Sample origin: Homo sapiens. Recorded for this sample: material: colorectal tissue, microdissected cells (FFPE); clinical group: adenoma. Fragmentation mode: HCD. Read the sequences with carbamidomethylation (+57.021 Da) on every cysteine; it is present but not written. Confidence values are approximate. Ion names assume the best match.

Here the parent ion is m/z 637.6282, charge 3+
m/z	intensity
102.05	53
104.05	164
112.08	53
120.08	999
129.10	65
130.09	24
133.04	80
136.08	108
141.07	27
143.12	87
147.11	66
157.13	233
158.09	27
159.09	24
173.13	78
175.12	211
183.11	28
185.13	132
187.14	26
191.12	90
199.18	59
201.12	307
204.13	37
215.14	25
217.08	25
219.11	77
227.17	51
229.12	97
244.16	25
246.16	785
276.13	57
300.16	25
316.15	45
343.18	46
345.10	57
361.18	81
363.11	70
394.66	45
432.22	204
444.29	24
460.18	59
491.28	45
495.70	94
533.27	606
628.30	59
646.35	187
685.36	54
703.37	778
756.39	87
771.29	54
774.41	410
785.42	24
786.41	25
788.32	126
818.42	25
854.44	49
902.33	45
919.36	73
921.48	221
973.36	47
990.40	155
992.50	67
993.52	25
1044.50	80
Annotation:
  175.12 y1
  246.16 y2
  361.18 y3
  432.22 y4
  533.27 y5
  646.35 y6
  703.37 y7
  774.41 y8
  921.48 y9
  185.13 b2
  300.16 b3
  628.30 b6
  788.32 b7
  919.36 b8
  990.40 b9
  158.09 y1-17
  685.36 y7-18
  343.18 y7-18^2+
  771.29 b7-17
  902.33 b8-17
  157.13 a2
  187.14 int LT-28
  191.12 int AF-28
  201.12 int LD-28
  215.14 int LT
  219.11 int AF
  229.12 int LD
  276.13 int FAG
  345.10 int DDN
  363.11 int CMA
  104.05 imm M
  120.08 imm F
  133.04 imm C(cam)
ID: ALDDNVCMAFAGLTADAR
Confidence: very strong
Explained intensity: 81%
Backbone bonds with an ion: 14 of 17
From protein: Proteasome subunit alpha type-7 (PSMA7, O14818)
Location: 64-81
Taxon: Homo sapiens
Order not fixed by the main ion series: A1-L2, D4-V6